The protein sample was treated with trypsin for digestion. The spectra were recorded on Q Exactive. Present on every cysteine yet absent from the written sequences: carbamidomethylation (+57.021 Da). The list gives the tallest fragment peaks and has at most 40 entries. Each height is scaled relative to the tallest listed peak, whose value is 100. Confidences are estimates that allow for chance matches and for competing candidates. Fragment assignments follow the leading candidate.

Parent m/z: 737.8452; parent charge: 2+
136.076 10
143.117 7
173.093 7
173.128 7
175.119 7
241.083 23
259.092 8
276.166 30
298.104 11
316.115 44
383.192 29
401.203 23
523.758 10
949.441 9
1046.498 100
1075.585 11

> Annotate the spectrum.
175.119 = y1 +R; 276.166 = y2 +T; 949.441 = y8; 1046.498 = y9 +P; 523.758 = y9^2; 259.092 = b2 +EE; 316.115 = b3 +G; 241.083 = b2-H2O; 298.104 = b3-H2O

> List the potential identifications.
- EEGIPGLCDIDTR - 99%

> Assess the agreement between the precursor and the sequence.
With a calculated m/z of 737.8458, the error comes to -0.8 ppm.

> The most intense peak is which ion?
m/z 1046.498, ion y9, the last 9 residues (PGLCDIDTR), charge 1+.